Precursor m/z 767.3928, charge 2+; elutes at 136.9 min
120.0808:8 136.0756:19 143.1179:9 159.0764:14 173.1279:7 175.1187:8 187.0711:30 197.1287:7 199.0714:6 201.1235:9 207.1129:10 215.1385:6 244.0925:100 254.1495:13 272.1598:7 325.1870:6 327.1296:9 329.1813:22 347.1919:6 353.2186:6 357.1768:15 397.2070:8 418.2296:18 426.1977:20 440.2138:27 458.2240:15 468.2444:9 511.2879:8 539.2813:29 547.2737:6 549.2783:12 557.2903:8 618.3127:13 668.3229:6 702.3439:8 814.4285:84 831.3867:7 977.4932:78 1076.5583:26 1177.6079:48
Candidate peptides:
  DAGLTVYPVAEAAEK, confident, 99%
Chemical formula: C68H108N16O24
Bond coverage: 10 of 14
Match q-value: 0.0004
Measured neutral mass: 1532.771 Da
Order not fixed by the main ion series: D1-A2, P8-V9, A13-K15
Explained peaks:
mz,ion
136.0756,immonium Y
159.0764,a2
173.1279,int TV-CO
187.0711,b2
197.1287,int PV
201.1235,int TV
215.1385,int LT
244.0925,b3
254.1495,int GLT-H2O
272.1598,int GLT
329.1813,y3-H2O
347.1919,y3
357.1768,b4
397.2070,int PVAE
418.2296,y4
440.2138,b5-H2O
458.2240,b5
468.2444,int PVAEA
539.2813,b6-H2O
547.2737,y5
557.2903,b6
618.3127,y6
702.3439,b7-H2O
814.4285,y8
977.4932,y9
1076.5583,y10
1177.6079,y11

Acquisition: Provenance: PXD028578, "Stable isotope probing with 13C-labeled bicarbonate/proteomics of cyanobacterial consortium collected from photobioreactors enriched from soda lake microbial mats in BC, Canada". The specimen is from Phormidium sp. OSCR. Stable isotope probing with 13C-bicarbonate combined with metaproteomics was used to follow carbon transfer from the cyanobacterium Candidatus Phormidium alkaliphilum to heterotrophic members of an alkaliphilic soda-lake consortium. Cultures from a stirred photobioreactor received 2% 13C bicarbonate under a 16:8 h light:dark cycle. Samples were taken initially and at the end of each day and night over two days. The digest was prepared with trypsin. MS2 spectra: HCD, acquired on Q Exactive.